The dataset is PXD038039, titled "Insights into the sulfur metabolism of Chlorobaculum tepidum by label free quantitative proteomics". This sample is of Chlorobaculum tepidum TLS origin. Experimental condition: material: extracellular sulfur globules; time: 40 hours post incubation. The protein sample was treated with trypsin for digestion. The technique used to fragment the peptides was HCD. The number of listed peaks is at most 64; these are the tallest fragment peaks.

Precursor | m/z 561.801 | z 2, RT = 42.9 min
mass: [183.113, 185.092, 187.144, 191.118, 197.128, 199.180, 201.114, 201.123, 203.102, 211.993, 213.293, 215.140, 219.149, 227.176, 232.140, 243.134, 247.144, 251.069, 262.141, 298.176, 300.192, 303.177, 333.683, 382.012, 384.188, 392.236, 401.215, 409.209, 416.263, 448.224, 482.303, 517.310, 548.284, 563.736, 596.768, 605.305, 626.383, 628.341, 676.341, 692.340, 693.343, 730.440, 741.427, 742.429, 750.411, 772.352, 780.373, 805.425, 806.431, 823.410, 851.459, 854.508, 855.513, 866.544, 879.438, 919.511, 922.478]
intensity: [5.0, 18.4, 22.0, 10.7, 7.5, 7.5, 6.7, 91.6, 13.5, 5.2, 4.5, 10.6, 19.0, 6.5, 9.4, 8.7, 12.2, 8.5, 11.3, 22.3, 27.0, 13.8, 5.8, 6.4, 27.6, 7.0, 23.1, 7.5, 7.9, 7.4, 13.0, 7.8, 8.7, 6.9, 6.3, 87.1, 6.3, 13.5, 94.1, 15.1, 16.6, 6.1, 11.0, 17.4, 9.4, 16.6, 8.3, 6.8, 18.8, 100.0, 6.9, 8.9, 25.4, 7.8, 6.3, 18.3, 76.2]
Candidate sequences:
- SIVFAGFPER (near certain)
Modified residues: none
Chemical formula: C53H79N13O14
Intensity explained: 54%
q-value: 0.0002
Order not shown by the fragments: S1-I2, P8-R10
Fragment annotation:
b2-H2O	183.113
b2	201.123
int VF-CO	219.149
int VF	247.144
b3	300.192
y3-NH3	384.188
y3	401.215
y4	548.284
y5	605.305
y6	676.341
y7	823.410
y8	922.478